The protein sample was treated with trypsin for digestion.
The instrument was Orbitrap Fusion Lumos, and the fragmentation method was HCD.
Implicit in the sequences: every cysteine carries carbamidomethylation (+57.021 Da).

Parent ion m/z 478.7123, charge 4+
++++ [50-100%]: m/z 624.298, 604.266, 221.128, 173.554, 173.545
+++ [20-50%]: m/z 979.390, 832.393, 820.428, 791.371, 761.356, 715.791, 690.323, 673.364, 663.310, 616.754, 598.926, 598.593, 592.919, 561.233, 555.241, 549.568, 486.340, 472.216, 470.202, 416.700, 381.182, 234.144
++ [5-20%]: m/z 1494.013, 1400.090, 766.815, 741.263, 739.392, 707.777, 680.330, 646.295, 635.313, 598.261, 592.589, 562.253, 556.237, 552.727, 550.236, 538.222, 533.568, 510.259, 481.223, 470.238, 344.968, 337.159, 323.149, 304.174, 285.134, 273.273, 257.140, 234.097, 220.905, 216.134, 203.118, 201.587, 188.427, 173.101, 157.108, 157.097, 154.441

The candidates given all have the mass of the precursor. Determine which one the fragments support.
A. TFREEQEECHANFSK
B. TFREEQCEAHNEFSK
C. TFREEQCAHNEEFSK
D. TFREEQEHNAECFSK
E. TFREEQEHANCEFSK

Candidate B.

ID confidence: confident, 99%
Annotation:
* 234.144 = y2
* 510.259 = y4
* 624.298 = y5
* 761.356 = y6
* 381.182 = y6^2+
* 832.393 = y7
* 416.700 = y7^2+
* 481.223 = y8^2+
* 561.233 = y9^2+
* 555.241 = y13^3+
* 604.266 = y14^3+
* 203.118 = b3^2+
* 663.310 = b5
* 791.371 = b6
* 216.134 = y2-H2O
* 472.216 = y8-H2O^2+
* 552.727 = y9-NH3^2+
* 616.754 = y10-NH3^2+
* 323.149 = b5-H2O^2+
* 221.128 = a2
* 635.313 = a5
* 304.174 = internal FR